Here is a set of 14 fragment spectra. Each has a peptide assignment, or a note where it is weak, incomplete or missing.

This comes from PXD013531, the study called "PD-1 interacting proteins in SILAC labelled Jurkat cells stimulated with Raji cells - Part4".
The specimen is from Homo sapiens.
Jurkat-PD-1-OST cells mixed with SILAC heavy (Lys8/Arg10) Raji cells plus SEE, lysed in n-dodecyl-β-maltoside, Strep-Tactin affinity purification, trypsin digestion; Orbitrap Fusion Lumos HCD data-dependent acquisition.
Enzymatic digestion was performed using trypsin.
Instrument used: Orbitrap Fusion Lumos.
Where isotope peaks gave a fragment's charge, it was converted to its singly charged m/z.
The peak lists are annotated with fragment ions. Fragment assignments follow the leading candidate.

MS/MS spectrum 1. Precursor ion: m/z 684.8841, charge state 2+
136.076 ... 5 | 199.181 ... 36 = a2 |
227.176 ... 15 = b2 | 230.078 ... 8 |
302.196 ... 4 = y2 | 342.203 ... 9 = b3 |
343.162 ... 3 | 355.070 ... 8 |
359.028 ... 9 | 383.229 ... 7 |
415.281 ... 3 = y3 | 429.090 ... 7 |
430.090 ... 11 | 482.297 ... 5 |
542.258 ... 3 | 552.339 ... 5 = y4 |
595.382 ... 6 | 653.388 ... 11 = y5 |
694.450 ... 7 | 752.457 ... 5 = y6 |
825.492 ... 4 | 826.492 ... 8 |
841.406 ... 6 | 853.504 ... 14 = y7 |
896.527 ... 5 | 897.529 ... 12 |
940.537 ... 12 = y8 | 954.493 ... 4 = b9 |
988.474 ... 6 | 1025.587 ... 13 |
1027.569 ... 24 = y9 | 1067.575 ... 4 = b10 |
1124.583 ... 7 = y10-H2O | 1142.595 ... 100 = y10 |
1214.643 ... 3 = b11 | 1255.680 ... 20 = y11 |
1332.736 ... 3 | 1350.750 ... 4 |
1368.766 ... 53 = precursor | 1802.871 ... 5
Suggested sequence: LLDSSTVTHLFK[Label:13C(6)15N(2)]
Certainty: 99%
Precursor error: -0.3 ppm | Protein: Proteasome subunit alpha type-6 (PSMA6, P60900) | Organism: Homo sapiens

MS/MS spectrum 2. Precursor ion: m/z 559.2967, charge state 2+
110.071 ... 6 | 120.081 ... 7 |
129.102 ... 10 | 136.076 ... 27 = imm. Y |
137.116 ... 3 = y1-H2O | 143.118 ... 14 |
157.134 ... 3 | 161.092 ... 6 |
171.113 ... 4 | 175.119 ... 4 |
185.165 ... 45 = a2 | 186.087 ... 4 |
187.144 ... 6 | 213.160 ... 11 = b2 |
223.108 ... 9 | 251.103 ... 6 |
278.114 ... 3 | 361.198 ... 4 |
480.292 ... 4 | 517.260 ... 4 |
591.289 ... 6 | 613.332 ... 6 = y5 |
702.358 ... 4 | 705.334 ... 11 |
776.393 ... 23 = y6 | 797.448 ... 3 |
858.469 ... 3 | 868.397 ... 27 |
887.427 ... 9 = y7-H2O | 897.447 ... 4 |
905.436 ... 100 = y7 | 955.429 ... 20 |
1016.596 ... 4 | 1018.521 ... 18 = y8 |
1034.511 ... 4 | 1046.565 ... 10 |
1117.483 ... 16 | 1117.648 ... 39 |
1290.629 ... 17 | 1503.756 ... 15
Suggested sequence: VIEYTDLEK[Label:13C(6)15N(2)]
Certainty: 99%
Precursor error: -0.5 ppm | Protein: ATP-binding cassette sub-family C member 4 (ABCC4, O15439) | Organism: Homo sapiens

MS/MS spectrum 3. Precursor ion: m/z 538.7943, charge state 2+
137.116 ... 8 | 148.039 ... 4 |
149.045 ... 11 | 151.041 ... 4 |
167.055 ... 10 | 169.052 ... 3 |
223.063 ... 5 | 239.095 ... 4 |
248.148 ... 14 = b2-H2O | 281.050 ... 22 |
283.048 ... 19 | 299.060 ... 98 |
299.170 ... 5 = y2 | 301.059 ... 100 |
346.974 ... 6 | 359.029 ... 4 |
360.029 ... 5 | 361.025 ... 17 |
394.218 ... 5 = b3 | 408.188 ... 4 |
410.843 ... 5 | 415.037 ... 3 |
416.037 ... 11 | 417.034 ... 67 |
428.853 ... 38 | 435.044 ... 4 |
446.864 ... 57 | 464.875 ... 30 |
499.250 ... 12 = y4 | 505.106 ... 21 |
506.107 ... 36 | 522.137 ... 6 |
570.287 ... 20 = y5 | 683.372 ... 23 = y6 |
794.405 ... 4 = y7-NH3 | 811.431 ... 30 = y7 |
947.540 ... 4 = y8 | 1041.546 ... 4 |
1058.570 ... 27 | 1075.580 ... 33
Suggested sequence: EK[Label:13C(6)15N(2)]QLAAENR[Label:13C(6)15N(4)]
Certainty: 90%
Precursor error: -0.0 ppm | Protein: Myosin-9 (MYH9, P35579) | Organism: Homo sapiens

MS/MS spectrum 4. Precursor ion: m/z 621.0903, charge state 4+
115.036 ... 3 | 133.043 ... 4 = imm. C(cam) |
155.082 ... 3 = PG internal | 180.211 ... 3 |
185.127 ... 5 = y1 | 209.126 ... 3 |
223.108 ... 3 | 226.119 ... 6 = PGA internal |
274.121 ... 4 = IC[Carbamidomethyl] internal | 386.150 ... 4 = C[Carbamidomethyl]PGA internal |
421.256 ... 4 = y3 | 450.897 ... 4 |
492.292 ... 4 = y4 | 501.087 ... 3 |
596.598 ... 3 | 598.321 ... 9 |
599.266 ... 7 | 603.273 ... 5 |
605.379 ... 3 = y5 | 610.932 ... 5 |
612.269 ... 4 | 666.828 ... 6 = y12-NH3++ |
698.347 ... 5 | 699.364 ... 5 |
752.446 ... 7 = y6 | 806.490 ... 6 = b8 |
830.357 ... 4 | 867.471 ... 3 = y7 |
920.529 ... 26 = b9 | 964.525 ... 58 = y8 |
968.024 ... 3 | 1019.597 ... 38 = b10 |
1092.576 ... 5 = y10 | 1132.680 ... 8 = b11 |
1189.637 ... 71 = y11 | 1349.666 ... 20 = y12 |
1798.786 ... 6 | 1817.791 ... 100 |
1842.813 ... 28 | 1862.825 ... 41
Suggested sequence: K[Label:13C(6)15N(2)]GTVLLADNVIC[Carbamidomethyl]PGAPDFLAHVR[Label:13C(6)15N(4)]
Certainty: 99%
Precursor error: -0.3 ppm | Protein: Catechol O-methyltransferase (COMT, P21964) | Organism: Homo sapiens

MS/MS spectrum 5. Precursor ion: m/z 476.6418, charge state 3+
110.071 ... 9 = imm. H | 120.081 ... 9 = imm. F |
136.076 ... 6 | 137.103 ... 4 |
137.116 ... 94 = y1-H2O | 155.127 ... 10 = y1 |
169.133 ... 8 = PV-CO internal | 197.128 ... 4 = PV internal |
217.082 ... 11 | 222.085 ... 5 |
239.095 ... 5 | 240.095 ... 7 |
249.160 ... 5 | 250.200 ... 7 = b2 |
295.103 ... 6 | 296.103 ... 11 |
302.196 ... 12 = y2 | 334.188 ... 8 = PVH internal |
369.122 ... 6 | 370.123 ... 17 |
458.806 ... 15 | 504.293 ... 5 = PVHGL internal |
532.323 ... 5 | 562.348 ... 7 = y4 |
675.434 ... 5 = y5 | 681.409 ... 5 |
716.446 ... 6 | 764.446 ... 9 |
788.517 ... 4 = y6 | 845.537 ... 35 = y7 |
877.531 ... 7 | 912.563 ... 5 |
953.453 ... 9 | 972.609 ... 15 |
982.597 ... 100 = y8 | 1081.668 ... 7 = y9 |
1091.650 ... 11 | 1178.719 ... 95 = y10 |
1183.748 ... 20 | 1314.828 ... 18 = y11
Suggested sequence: LK[Label:13C(6)15N(2)]PVHGLIFLFK[Label:13C(6)15N(2)]
Certainty: 99%
Precursor error: +0.0 ppm | Protein: Ubiquitin carboxyl-terminal hydrolase isozyme L5 (UCHL5, Q9Y5K5) | Organism: Homo sapiens

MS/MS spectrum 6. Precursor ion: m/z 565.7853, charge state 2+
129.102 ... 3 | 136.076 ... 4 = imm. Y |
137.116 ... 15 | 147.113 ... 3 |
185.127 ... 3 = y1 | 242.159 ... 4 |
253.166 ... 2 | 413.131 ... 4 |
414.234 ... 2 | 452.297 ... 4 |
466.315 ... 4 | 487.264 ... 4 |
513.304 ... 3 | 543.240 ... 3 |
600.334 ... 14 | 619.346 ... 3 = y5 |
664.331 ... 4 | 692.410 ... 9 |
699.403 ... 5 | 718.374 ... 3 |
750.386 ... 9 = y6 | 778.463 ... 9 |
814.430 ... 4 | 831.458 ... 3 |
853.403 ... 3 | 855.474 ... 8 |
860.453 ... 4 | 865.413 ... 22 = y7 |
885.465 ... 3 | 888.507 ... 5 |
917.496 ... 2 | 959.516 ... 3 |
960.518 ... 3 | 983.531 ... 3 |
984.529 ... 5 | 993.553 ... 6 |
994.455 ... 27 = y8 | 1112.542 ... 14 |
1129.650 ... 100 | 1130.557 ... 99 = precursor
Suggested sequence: K[Label:13C(6)15N(2)]EDMTYAVR[Label:13C(6)15N(4)]
Certainty: 99%
Precursor error: +0.3 ppm | Protein: Serine/arginine-rich splicing factor 1 (SRSF1, Q07955) | Organism: Homo sapiens

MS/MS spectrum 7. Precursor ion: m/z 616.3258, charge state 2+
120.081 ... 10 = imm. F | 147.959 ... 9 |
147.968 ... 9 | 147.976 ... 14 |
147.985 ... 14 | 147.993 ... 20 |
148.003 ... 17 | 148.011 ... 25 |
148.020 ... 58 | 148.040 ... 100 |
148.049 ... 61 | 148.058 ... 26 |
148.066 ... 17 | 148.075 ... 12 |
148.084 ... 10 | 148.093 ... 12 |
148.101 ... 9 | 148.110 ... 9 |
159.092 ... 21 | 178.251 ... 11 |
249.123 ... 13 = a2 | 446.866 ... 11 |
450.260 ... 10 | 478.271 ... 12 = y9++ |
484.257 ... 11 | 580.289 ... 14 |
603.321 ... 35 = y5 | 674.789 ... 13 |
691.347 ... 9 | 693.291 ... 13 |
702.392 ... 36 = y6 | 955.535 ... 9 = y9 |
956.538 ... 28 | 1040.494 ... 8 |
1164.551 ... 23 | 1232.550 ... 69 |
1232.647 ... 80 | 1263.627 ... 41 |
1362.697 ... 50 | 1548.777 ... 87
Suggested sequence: EFGPVVIDYGK[Label:13C(6)15N(2)]
Certainty: 50%

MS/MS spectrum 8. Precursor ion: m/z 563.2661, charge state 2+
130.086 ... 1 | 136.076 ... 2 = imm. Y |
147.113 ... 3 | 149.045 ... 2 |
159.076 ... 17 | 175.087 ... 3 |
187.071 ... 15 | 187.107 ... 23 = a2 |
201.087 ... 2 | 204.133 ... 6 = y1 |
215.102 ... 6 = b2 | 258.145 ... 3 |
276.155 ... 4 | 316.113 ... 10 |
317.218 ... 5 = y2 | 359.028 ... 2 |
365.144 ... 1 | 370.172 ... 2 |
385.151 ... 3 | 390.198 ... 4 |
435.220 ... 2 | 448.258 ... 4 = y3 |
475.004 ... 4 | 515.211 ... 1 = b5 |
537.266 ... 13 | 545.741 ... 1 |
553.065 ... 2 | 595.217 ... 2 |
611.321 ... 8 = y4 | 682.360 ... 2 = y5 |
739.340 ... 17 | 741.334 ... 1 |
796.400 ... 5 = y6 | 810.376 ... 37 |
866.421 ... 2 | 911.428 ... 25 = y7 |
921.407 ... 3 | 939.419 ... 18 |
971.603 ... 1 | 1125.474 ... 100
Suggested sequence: DVDNAYMIK[Carbamidomethyl]
Certainty: 70%

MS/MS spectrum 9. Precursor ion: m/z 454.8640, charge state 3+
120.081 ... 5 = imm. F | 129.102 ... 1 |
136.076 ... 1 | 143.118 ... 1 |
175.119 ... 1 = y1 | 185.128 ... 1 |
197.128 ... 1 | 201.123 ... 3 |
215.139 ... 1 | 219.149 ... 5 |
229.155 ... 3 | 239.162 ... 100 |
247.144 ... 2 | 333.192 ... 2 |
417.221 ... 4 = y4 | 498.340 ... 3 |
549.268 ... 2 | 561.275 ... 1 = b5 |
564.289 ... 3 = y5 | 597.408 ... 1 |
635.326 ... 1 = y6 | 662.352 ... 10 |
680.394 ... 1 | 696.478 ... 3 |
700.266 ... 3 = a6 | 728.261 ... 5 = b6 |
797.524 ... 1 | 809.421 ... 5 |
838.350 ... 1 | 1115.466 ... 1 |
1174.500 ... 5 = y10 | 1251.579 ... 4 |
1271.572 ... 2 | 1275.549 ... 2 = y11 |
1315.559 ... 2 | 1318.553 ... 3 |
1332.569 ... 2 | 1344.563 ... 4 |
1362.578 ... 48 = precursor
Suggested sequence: STC[Carbamidomethyl]VLEAFGNAR and a calcium ion in place of two protons (+37.947 Da), position not fixed by the fragments
Certainty: 40%

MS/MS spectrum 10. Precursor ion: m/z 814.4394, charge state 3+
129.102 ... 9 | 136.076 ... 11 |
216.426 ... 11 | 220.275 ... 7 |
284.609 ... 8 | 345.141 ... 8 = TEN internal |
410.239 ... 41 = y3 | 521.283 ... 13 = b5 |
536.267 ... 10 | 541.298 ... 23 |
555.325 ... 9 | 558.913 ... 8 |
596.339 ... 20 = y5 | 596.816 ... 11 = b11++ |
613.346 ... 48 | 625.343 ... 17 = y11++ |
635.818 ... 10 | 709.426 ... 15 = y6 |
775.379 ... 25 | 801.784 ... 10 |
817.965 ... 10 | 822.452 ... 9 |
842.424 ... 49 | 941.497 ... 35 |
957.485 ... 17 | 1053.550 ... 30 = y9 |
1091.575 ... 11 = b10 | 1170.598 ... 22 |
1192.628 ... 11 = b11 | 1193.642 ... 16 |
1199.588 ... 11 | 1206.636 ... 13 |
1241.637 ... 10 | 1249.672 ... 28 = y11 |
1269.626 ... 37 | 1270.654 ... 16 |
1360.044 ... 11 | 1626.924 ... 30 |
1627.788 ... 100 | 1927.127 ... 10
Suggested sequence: AAIHQILTENTPVSEQLSVPQR[Label:13C(6)15N(4)]
Certainty: 90%
Precursor error: +0.6 ppm | Protein: Tudor and KH domain-containing protein (TDRKH, Q9Y2W6) | Organism: Homo sapiens

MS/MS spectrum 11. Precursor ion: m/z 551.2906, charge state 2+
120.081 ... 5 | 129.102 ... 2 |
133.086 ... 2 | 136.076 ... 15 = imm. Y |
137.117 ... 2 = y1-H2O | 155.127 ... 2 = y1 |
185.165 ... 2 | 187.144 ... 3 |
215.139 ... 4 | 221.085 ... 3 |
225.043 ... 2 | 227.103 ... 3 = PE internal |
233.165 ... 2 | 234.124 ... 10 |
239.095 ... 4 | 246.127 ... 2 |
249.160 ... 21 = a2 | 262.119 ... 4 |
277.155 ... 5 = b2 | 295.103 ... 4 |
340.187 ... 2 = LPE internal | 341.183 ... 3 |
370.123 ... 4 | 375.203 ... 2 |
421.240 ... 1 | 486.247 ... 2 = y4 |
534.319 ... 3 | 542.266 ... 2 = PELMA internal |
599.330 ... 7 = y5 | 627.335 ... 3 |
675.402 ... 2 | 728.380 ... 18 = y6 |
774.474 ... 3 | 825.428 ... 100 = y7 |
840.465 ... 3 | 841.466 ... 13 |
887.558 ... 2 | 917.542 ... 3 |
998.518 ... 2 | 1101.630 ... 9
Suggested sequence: YLPELMAEK[Label:13C(6)15N(2)]
Certainty: 99%
Precursor error: -0.1 ppm

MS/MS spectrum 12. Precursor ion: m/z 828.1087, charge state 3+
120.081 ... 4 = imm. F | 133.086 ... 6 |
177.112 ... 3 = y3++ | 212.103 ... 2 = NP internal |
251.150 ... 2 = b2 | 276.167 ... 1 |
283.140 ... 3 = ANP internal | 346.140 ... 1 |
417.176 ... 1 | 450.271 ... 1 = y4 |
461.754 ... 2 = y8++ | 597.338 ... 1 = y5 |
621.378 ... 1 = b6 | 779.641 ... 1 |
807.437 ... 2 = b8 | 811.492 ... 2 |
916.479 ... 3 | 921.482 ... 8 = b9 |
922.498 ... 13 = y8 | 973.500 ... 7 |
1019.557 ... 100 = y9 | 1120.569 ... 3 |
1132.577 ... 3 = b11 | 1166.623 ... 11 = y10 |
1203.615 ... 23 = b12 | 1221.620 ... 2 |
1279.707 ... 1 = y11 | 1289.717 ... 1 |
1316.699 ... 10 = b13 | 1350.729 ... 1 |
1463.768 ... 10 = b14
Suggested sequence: LHLSGIDANPNALFPPVEFPAPR[Label:13C(6)15N(4)]
Certainty: 99%
Precursor error: -0.1 ppm | Protein: Fatty acid synthase (FASN, P49327) | Organism: Homo sapiens

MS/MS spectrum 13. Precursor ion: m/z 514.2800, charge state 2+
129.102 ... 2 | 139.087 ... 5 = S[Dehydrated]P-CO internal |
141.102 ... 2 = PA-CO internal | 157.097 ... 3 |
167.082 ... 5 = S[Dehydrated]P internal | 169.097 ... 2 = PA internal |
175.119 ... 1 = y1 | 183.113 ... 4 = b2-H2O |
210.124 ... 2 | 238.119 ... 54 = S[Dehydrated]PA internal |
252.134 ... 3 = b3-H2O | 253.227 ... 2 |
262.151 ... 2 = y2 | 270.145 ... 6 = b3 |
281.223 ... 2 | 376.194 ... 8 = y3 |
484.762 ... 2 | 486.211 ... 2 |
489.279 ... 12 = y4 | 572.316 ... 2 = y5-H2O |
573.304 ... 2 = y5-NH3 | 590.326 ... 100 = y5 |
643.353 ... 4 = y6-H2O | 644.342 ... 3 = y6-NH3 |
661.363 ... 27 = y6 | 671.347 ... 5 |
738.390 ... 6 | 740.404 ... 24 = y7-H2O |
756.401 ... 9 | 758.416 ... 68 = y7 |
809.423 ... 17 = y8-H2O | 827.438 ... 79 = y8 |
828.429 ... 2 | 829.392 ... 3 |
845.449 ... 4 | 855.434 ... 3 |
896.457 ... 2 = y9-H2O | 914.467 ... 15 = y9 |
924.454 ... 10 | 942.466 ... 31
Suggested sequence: LSS[Dehydrated]PATLNSR
Certainty: 70%
Also possible: LS[Dehydrated]SPATLNSR (20%)
These differ only in where the modification sits.
Protein: Trypsin (P00761) | Organism: Sus scrofa

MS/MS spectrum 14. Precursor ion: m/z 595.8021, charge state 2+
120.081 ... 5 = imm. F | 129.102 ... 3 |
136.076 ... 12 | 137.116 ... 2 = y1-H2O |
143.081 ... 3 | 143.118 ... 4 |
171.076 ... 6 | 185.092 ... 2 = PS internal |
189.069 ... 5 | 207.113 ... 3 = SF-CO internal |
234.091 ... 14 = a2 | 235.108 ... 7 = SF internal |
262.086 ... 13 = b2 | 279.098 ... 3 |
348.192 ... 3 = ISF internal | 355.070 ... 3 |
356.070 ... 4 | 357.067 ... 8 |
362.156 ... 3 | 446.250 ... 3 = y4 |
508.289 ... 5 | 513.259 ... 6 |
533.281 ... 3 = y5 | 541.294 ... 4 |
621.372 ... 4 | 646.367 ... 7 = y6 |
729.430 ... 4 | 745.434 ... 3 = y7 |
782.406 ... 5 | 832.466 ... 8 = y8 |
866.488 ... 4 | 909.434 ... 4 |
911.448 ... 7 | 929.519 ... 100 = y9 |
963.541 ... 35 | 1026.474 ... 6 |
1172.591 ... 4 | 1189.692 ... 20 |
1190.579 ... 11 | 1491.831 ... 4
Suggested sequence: C[Carbamidomethyl]TPSVISFGSK[Label:13C(6)15N(2)]
Certainty: 99%
Precursor error: +0.3 ppm | Protein: Heat shock protein 105 kDa (HSPH1, Q92598) | Organism: Homo sapiens